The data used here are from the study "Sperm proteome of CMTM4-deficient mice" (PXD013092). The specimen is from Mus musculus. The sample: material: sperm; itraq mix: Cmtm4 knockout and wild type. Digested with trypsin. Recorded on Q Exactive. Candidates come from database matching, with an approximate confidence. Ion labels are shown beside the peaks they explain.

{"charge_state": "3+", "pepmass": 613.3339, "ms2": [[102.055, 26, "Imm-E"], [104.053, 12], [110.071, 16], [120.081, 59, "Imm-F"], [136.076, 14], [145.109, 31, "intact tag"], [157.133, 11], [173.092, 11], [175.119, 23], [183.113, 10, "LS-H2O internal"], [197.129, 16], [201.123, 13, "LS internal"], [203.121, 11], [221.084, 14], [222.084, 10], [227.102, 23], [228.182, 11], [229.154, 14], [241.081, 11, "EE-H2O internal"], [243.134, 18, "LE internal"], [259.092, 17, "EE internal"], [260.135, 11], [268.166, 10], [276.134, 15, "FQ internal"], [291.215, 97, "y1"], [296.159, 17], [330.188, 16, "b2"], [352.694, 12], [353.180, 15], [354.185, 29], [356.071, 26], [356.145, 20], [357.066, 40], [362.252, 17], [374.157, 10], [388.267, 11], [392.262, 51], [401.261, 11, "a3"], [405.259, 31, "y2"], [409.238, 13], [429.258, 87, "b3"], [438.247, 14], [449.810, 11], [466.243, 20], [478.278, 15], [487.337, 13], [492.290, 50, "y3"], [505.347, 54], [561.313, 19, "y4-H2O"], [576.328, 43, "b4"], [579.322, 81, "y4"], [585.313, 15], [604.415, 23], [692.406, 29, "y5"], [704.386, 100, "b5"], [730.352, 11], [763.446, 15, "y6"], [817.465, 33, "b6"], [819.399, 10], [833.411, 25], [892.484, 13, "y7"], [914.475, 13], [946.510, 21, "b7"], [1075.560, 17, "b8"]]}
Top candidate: (itraq4)-NAVFQLEEALSSNK(itraq4) 99%
Theoretical neutral mass: 1836.9825 Da; Explained intensity: 56%; Bonds covered: 12 of 13; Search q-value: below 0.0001; Precursor neutral mass: 1836.980 Da; Residues whose order the peaks leave open: N1-A2